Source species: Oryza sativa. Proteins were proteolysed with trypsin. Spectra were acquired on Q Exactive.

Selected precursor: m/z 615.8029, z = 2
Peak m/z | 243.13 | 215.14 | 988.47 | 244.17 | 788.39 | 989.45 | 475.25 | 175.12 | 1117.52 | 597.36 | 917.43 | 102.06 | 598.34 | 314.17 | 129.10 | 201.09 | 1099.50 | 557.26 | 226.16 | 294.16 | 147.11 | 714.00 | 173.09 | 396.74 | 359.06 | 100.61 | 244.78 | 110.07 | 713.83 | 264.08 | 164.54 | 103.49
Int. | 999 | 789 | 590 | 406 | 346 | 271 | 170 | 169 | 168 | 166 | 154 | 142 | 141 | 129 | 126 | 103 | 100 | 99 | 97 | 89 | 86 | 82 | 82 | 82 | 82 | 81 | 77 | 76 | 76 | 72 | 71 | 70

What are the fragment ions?
ion	m/z
y1 +K	147.11
y2 +P	244.17
y5 +SGS	475.25
y8 +GQQ	788.39
y9 +E	917.43
y10 +A	988.47
y11 +E	1117.52
b2 +IE	243.13
b3 +A	314.17
y1-H2O	129.10
y2-H2O	226.16
y11-H2O	1099.50
a2	215.14
EA-CO internal	173.09
EA internal	201.09
E immonium	102.06

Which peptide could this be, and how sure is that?
IEAEGQQSGSPK - 0.99

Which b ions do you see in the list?
b2 and b3.